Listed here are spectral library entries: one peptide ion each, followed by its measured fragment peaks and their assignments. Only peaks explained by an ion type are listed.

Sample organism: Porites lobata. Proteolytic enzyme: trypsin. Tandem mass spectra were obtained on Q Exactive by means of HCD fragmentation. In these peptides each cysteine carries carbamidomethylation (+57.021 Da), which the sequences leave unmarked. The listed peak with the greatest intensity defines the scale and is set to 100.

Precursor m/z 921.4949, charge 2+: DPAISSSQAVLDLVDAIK
- 129.102 | 6 = y1-H2O
- 130.086 | 4 = y1-NH3
- 147.113 | 10 = y1
- 157.134 | 5 = internal-AI-CO
- 169.097 | 8 = internal-PA
- 185.092 | 6 = a2
- 185.128 | 3 = internal-AI
- 185.165 | 2 = internal-VL-CO
- 201.124 | 9 = internal-IS
- 213.087 | 18 = b2
- 213.160 | 5 = internal-VL
- 229.118 | 9 = internal-LD
- 256.129 | 6 = a3
- 266.113 | 8 = b3-H2O
- 282.181 | 5 = internal-PAI
- 284.124 | 100 = b3
- 331.234 | 4 = y3
- 369.213 | 13 = a4
- 397.208 | 21 = b4
- 446.261 | 10 = y4
- 466.230 | 4 = b5-H2O
- 484.240 | 11 = b5
- 545.330 | 4 = y5
- 553.262 | 5 = b6-H2O
- 640.291 | 2 = b7-H2O
- 658.416 | 6 = y6
- 773.439 | 9 = y7
- 857.401 | 6 = b9
- 886.525 | 11 = y8
- 956.463 | 2 = b10
- 985.595 | 10 = y9
- 1056.633 | 12 = y10
- 1184.692 | 5 = y11
- 1271.721 | 8 = y12
- 1358.760 | 8 = y13
- 1445.782 | 36 = y14
- 1558.871 | 4 = y15
- 1559.874 | 5 = y15 13C
How sure: 99%